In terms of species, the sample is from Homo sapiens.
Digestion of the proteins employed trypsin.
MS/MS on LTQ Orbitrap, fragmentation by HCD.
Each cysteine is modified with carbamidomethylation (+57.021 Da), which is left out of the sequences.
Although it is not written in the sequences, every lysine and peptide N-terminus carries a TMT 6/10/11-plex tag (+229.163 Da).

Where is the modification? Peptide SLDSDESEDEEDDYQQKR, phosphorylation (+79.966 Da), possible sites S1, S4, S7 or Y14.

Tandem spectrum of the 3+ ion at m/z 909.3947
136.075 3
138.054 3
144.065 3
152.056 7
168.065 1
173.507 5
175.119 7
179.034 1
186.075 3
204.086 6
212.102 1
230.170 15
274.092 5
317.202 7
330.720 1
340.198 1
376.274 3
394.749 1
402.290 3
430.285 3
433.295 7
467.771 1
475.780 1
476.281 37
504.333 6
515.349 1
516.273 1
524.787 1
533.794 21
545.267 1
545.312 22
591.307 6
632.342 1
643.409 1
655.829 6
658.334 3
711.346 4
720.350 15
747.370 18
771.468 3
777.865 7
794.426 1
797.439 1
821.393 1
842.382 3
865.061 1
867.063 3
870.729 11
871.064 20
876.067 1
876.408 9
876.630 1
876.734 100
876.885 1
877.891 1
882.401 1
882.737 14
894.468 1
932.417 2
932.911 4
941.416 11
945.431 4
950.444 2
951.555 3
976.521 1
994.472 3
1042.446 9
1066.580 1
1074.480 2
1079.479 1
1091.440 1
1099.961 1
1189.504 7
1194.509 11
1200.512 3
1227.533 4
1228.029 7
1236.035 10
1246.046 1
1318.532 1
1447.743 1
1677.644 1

The residue carrying it is S7: SLDSDES(ph)EDEEDDYQQKR. The evidence from b4 at 632.342, b5 at 747.370 and b6 at 876.408 fits S7 and not S4. b3 at 545.312, b5 at 747.370 and b6 at 876.408: consistent with S7, not with S1. A modification at S7 accounts for y5++ at 476.281, y6++ at 533.794 and y9++ at 720.350, whereas one at Y14 does not.

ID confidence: 99%
Peak labels: 175.119 = y1 +R; 330.720 = y3++ +QK; 394.749 = y4++ +Q; 951.555 = y5 +Y; 476.281 = y5++; 1066.580 = y6 +D; 533.794 = y6++; 591.307 = y7++ +D; 655.829 = y8++ +E; 720.350 = y9++ +E; 777.865 = y10++ +D; 842.382 = y11++ +E; 1091.440 = y15++; 317.202 = b1 +S; 430.285 = b2 +L; 545.312 = b3 +D; 632.342 = b4 +S; 747.370 = b5 +D; 876.408 = b6 +E; 515.349 = y2-NH3; 643.409 = y3-NH3; 771.468 = y4-NH3; 467.771 = y5-NH3++; 524.787 = y6-H2O++; 711.346 = y9-H2O++; 941.416 = y13-H3PO4++; 1042.446 = y15-H3PO4++; 1099.961 = y16-H3PO4++; 945.431 = b7-H3PO4; 1074.480 = b8-H3PO4; 1189.504 = b9-H3PO4; 1318.532 = b10-H3PO4; 1677.644 = b13-H3PO4; 1227.533 = b17-H3PO4++; 402.290 = a2; 876.734 = precursor-H3PO4+++; 136.075 = imm Y; 230.170 = cleaved tag; 1228.029 = b17-H3PO4++ isotope